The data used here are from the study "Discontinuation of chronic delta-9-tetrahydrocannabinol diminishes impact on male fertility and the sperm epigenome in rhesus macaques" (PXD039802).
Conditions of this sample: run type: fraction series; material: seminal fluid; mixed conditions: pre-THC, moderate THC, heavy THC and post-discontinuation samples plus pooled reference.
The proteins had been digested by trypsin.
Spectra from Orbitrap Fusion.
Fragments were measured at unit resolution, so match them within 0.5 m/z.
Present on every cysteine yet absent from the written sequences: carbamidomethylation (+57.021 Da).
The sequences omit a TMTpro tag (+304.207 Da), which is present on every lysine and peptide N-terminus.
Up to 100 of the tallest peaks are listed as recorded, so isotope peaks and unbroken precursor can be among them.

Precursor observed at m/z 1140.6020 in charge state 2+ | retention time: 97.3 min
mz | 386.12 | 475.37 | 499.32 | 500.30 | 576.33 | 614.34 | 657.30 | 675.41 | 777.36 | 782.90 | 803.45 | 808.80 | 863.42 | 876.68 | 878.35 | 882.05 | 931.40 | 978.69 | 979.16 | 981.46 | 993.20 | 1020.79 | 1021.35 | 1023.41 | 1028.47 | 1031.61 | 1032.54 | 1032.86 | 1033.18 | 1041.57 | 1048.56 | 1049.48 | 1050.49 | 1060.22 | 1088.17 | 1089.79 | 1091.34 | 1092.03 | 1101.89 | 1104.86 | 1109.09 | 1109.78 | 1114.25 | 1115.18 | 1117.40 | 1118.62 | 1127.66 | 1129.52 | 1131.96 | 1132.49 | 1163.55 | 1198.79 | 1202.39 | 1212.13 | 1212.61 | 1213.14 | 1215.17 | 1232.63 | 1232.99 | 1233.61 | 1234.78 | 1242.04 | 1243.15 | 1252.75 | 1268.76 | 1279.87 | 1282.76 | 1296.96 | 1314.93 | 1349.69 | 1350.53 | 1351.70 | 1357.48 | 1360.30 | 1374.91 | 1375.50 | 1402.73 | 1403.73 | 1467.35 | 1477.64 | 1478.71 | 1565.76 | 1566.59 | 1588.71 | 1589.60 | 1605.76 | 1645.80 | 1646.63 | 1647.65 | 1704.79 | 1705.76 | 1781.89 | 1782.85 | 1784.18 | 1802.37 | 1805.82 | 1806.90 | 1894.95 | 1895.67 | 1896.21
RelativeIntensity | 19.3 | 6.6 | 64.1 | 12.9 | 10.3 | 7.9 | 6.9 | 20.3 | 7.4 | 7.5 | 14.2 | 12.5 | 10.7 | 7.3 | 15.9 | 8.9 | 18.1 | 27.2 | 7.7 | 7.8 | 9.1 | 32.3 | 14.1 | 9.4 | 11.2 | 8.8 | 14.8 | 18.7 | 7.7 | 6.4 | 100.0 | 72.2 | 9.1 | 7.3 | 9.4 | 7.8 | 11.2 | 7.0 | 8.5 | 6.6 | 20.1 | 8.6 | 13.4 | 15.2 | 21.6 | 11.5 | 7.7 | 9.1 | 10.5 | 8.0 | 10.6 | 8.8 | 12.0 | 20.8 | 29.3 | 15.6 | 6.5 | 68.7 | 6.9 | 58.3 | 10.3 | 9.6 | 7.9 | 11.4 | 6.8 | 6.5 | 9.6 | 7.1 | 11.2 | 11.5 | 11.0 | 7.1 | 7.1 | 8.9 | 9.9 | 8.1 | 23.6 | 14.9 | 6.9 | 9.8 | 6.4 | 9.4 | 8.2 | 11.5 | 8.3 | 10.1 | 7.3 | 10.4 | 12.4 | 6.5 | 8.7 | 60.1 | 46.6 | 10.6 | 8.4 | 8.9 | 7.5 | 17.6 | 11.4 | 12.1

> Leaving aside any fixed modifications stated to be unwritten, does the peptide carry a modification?
No, nothing to report.

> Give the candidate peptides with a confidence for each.
GLTVQQWDGLYTDLPNR
Probability correct: 0.99

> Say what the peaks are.
1048.56 [y9], 1049.48 [y9+i], 1232.63 [b8], 499.32 [y4], 1781.89 [b13], 1782.85 [b13+i], 1402.73 [b10], 675.41 [b4], 386.12 [y3], 931.40 [b6], 1894.95 [b14], 878.35 [y7], 1403.73 [b10+i], 803.45 [b5], 500.30 [y4+i], 1588.71 [y13-NH3], 1349.69 [y11], 1350.53 [y11+i], 1163.55 [y10], 576.33 [b3], 1605.76 [y13], 1477.64 [y12], 1565.76 [b11], 1805.82 [y15], 1589.60 [y13-NH3+i], 1566.59 [b11+i], 614.34 [y5], 1806.90 [y15+i], 657.30 [b4-H2O], 475.37 [b2], 1704.79 [y14], 1478.71 [y12+i]